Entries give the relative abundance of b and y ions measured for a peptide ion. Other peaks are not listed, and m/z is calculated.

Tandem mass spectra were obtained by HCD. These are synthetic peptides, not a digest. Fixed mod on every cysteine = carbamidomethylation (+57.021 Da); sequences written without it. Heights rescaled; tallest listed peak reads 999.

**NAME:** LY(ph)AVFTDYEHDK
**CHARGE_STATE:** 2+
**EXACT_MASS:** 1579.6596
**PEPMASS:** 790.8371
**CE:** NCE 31
|mass|abundance|annotation|
|:---|:---|:---|
|147.1128|30|y1+|
|262.1397|70|y2+|
|357.1210|739|b2+|
|399.1987|270|y3+|
|428.1581|999|b3+|
|527.2265|350|b4+|
|527.7274|20|y8++|
|528.2413|130|y4+|
|612.7802|20|y10++|
|674.2949|40|b5+|
|691.3046|220|y5+|
|734.2950|40|y11++|
|775.3426|20|b6+|
|806.3315|160|y6+|
|890.3696|30|b7+|
|907.3792|450|y7+|
|1054.4476|849|y8+|
|1153.5160|220|y9+|
|1224.5531|380|y10+|
|1467.5828|50|y11+|
$$$$

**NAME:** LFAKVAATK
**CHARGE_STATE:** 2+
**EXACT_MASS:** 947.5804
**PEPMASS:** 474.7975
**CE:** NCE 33
|mass|abundance|annotation|
|:---|:---|:---|
|147.1128|460|y1+|
|248.1605|200|y2+|
|261.1598|380|b2+|
|309.2027|70|y6++|
|319.1976|280|y3+|
|332.1969|50|b3+|
|344.7213|160|y7++|
|390.2347|340|y4+|
|418.2554|559|y8++|
|460.2918|40|b4+|
|489.3031|440|y5+|
|559.3602|70|b5+|
|617.3981|380|y6+|
|688.4352|999|y7+|
|701.4344|60|b7+|
|835.5036|290|y8+|
$$$$

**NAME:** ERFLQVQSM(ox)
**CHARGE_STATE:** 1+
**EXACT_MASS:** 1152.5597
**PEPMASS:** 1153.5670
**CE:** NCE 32
|mass|abundance|annotation|
|:---|:---|:---|
|286.1510|375|b2+|
|433.2194|437|b3+|
|546.3035|874|b4+|
|674.3621|687|b5+|
|773.4304|375|b6+|
|901.4890|437|b7+|
|988.5211|999|b8+|
$$$$

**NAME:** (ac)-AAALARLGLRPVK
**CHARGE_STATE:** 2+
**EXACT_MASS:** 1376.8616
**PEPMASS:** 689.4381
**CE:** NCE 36
|mass|abundance|annotation|
|:---|:---|:---|
|147.1128|200|y1+|
|185.0921|569|b2+|
|246.1812|50|y2+|
|256.1292|859|b3+|
|343.2340|300|y3+|
|369.2133|320|b4+|
|499.3351|40|y4+|
|505.3351|40|y9++|
|518.3247|999|b10++|
|561.8771|40|y10++|
|566.8511|50|b11++|
|596.3515|120|b6+|
|616.3853|270|b12++|
|669.4406|200|y6+|
|709.4355|30|b7+|
|766.4570|50|b8+|
|782.5247|230|y7+|
|879.5411|90|b9+|
|1035.6422|60|b10+|
$$$$

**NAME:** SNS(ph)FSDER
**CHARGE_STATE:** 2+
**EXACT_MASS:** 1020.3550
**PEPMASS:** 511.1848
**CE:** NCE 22
|mass|abundance|annotation|
|:---|:---|:---|
|175.1190|160|y1+|
|202.0822|909|b2+|
|304.1616|819|y2+|
|369.0806|220|b3+|
|419.1885|360|y3+|
|467.6688|300|y7++|
|506.2205|999|y4+|
|653.2889|549|y5+|
|718.2079|210|b6+|
|820.2873|839|y6+|
$$$$